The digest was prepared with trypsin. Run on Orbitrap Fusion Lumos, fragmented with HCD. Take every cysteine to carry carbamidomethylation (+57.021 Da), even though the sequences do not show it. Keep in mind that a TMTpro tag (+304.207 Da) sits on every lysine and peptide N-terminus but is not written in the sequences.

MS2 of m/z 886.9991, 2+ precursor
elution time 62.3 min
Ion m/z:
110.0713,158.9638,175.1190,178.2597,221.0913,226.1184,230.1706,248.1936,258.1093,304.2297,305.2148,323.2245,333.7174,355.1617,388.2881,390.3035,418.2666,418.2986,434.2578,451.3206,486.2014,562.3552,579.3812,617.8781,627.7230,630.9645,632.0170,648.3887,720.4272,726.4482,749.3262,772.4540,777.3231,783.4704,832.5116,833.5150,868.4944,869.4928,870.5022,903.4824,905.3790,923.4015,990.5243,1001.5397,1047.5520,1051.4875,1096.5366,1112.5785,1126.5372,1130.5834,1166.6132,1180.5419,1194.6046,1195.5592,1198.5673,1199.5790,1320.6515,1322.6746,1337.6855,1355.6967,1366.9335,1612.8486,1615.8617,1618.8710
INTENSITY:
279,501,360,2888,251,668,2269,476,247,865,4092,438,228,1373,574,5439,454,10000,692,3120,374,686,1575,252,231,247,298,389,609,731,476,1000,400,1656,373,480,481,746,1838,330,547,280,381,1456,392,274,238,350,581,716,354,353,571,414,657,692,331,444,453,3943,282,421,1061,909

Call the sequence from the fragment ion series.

The precursor at m/z 886.9991, charge 2+, has a neutral mass of 1771.984 Da.

y ions, from the C-terminus, starting at water plus a proton (19.018):
y1 451.3206: +432.3028 = K(+304.21)
y2 579.3812: +128.0606 = Q
y3 726.4482: +147.0670 = F
y4 783.4704: +57.0222 = G
y5 870.5022: +87.0318 = S
y6 1001.5397: +131.0375 = M
y7 1130.5834: +129.0437 = E
y9 1355.6967: +225.1133 = perhaps P + Q (order unknown)
Remainder from the last y ion to MH+: 417.29 = L/I with the terminal +304.21

b-ion ladder, read starting at the N-terminus, from a single proton (1.007):
b1 418.2986: +417.2913 = L/I with the terminal +304.21
b? 772.4540: +354.1554 = an unread stretch
b? 990.5243: +218.0703 = perhaps A + M(+15.99), or M + S (order unknown)
b? 1047.5520: +57.0277 = G
b? 1322.6746: +275.1226 = perhaps F + Q (order unknown)
What is left from the last b ion to MH+ less water: 432.31 = K(+304.21)

These singly charged ions give only part of the sequence: L[225.1133]EMSGFQK. Read L as L or I.

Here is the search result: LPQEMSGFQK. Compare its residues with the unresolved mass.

- PQ: calculated 225.111, observed 225.1133
The whole peptide comes to 1771.979 Da, against 1771.984 measured.

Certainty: 99%
Marked peaks: 418.2986 = b1 | 390.3035 = a1 | 305.2148 = cleaved tag | 1355.6967 = y9 | 451.3206 = y1 | 870.5022 = y5 | 783.4704 = y4 | 579.3812 = y2 | 1001.5397 = y6 | 355.1617 = PQE internal | 772.4540 = b4 | 726.4482 = y3 | 1130.5834 = y7 | 562.3552 = y2-NH3 | 226.1184 = PQ internal | 1337.6855 = y9-H2O | 1322.6746 = b9 | 1047.5520 = b7 | 990.5243 = b6 | 486.2014 = PQEM internal | 1112.5785 = y7-H2O | 258.1093 = QE internal